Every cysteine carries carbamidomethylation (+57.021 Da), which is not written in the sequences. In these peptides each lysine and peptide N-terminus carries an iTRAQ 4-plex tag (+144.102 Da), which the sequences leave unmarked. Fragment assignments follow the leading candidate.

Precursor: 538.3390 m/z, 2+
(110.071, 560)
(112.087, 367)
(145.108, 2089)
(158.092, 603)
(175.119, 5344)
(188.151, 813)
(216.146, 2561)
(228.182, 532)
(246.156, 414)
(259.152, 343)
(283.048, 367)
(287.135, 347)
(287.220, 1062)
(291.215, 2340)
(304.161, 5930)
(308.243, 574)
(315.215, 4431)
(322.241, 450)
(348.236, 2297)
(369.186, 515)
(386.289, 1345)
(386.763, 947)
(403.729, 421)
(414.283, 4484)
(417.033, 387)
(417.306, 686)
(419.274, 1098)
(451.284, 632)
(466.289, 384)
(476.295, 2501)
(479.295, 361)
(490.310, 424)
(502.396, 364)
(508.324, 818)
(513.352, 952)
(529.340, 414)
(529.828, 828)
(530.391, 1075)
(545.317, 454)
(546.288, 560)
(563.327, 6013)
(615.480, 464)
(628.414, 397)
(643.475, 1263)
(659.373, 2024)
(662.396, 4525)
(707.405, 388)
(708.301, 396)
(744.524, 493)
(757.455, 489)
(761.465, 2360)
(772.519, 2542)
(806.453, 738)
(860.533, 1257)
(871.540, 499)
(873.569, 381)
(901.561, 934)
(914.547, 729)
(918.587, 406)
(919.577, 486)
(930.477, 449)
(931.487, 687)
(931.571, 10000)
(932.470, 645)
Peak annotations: 291.215 -> y1 +K, 348.236 -> y2 +G, 419.274 -> y3 +A, 476.295 -> y4 +G, 563.327 -> y5 +S, 662.396 -> y6 +V, 761.465 -> y7 +V, 860.533 -> y8 +V, 216.146 -> b1 +A, 315.215 -> b2 +V, 414.283 -> b3 +V, 513.352 -> b4 +V, 545.317 -> y5-H2O, 188.151 -> a1, 287.220 -> a2, 386.289 -> a3, 529.828 -> prec-NH3^2, 145.108 -> tag ion
First choice: AVVVSGAGK
Assignment confidence: 0.99
Mods: only the fixed ones
Monoisotopic mass: 1074.6641 Da
Share of listed intensity explained: 46%
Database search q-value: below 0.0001
Stretches of unproven order: none

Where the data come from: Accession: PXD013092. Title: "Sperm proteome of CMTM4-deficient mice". This one is from Mus musculus. Experimental condition: material: sperm; itraq mix: Cmtm4 knockout and wild type. The proteins had been digested by trypsin. Instrument: Q Exactive.